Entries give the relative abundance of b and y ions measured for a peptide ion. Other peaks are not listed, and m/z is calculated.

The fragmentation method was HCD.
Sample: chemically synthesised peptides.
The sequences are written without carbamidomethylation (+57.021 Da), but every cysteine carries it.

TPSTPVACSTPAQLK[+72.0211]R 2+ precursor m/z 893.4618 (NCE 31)
175.12 100 y1
199.11 79 b2
286.14 48 b3
375.24 16 y2
387.19 55 b4
484.24 2 b5
488.32 6 y3
583.31 26 b6
784.47 98 y6
814.38 4 b8
885.52 8 y7
972.55 66 y8
1002.46 14 b10
1203.61 2 y10

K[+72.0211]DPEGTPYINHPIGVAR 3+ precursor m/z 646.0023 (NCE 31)
175.12 29 y1
246.16 12 y2
306.70 14 y6++
316.15 78 b2
345.22 1 y3
375.22 7 y7++
402.25 15 y4
413.20 3 b3
432.25 6 y8++
515.33 9 y5
542.25 2 b4
570.32 8 y10++
612.38 70 y6
618.85 68 y11++
697.88 24 y13++
700.31 2 b6
749.44 13 y7
796.39 12 b14++
810.93 100 y15++
863.48 27 y8
960.43 1 b8
976.57 9 y9
1139.63 4 y10
1236.68 40 y11
1394.75 3 y13
1591.78 1 b14

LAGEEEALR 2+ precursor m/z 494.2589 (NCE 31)
175.12 100 y1
185.13 25 b2
242.15 9 b3
288.20 29 y2
359.24 3 y3
371.19 7 b4
402.20 3 y7++
617.33 5 y5
629.28 3 b6
746.37 7 y6
803.39 64 y7
874.43 3 y8

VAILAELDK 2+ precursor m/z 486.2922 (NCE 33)
147.11 15 y1
171.11 61 b2
262.14 33 y2
284.20 20 b3
375.22 39 y3
401.24 1 y7++
504.27 24 y4
575.30 98 y5
688.39 100 y6
801.47 73 y7
872.51 47 y8

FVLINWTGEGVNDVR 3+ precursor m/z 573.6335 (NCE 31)
175.12 24 y1
247.14 45 b2
274.19 100 y2
360.23 32 b3
389.21 10 y3
473.31 8 b4
473.73 3 y9++
503.26 52 y4
587.36 8 b5
602.33 15 y5
659.35 68 y6
680.34 1 y12++
773.43 10 b6
788.39 15 y7
845.41 76 y8
874.48 1 b7
931.50 1 b8
946.46 22 y9
1060.55 1 b9
1117.57 1 b10
1132.54 1 y10
1246.58 1 y11

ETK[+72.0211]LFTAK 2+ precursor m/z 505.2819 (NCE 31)
147.11 45 y1
218.15 45 y2
231.10 6 b2
319.20 67 y3
390.24 10 y6++
431.21 5 b3
432.23 1 b7++
440.76 13 y7++
466.27 100 y4
544.30 2 b4
579.35 81 y5
779.47 31 y6
792.41 1 b6
880.51 5 y7

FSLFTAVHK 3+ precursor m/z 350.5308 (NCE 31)
147.11 40 y1
227.64 18 y4++
235.11 58 b2
278.17 24 y5++
284.17 100 y2
348.19 15 b3
351.70 24 y6++
383.24 51 y3
408.24 28 y7++
451.76 45 y8++
454.28 53 y4
555.32 78 y5
596.31 8 b5
702.39 94 y6
815.48 3 y7

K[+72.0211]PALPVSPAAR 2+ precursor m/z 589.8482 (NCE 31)
175.12 71 y1
246.16 3 y2
251.14 3 y5++
298.18 11 b2
349.20 12 y7++
369.21 47 b3
405.75 3 y8++
414.25 10 y4
482.30 17 b4
489.79 4 y10++
501.28 11 y5
579.35 2 b5
600.35 7 y6
697.40 100 y7
810.48 23 y8
881.52 16 y9
978.57 6 y10

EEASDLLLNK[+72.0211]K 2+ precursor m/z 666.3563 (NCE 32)
147.11 29 y1
259.09 36 b2
330.13 17 b3
347.23 56 y2
417.16 3 b4
458.28 1 y7++
461.27 58 y3
537.31 2 y9++
574.36 100 y4
593.30 1 b10++
645.27 9 b6
687.44 62 y5
758.36 2 b7
800.52 30 y6
915.55 23 y7
985.48 1 b9
1002.58 43 y8
1073.62 34 y9

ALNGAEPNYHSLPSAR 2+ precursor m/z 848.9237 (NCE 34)
175.12 35 y1
430.24 51 y4
543.32 10 y5
571.29 33 y10++
630.36 30 y6
767.42 39 y7
1141.57 100 y10
1270.62 17 y11

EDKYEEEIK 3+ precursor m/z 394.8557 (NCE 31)
130.60 1 y2++
147.11 100 y1
187.09 1 b3++
245.08 1 b2
259.64 1 y4++
260.20 35 y2
389.24 13 y3
405.70 1 y6++
469.75 2 y7++
527.26 3 y8++
536.24 1 b4
647.32 5 y5
665.28 1 b5
794.32 1 b6
810.39 3 y6
923.36 1 b7